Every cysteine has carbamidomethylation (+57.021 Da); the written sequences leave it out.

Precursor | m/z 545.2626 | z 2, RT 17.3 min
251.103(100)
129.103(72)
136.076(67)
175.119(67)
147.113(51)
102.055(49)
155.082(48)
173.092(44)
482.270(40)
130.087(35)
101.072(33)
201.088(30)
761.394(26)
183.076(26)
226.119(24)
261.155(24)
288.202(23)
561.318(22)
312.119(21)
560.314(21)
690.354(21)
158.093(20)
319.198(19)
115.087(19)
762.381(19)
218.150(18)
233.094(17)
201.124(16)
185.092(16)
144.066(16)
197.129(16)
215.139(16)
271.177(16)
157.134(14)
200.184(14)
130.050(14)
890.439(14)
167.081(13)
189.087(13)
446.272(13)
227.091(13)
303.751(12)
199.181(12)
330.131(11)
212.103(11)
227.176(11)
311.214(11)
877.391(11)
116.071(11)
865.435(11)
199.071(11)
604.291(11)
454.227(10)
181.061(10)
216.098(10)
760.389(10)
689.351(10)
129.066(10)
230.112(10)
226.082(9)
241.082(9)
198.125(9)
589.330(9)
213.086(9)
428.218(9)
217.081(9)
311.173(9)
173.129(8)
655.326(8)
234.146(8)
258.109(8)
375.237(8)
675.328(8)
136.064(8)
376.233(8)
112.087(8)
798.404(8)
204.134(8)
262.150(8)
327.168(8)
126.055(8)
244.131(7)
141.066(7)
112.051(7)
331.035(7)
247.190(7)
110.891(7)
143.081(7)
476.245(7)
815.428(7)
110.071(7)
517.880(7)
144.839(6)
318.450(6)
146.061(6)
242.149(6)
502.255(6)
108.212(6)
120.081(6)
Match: EAEAENASLR
Posterior probability: 99%
Modifications: none; Share of listed intensity explained: 23%; Bond coverage: 8 of 9; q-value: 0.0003; Measured neutral mass: 1088.511 Da
What each peak is: 175.119 y1, 288.202 y2, 375.237 y3, 446.272 y4, 560.314 y5, 689.351 y6, 760.389 y7, 201.088 b2, 330.131 b3, 158.093 y1-NH3, 271.177 y2-NH3, 183.076 b2-H2O, 312.119 b3-H2O, 102.055 a1, 173.092 a2, 112.087 immonium R-NH3

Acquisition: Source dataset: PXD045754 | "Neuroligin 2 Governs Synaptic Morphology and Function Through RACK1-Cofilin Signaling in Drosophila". The sample material stems from Drosophila melanogaster. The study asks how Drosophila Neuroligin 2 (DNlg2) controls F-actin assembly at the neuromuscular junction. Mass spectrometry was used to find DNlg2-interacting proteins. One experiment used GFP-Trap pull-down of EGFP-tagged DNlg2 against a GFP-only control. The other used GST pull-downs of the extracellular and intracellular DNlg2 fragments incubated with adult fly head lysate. Recorded for this sample: extract: affinity pull-down. Protease used: trypsin. Which instrument and fragmentation? Q Exactive and HCD.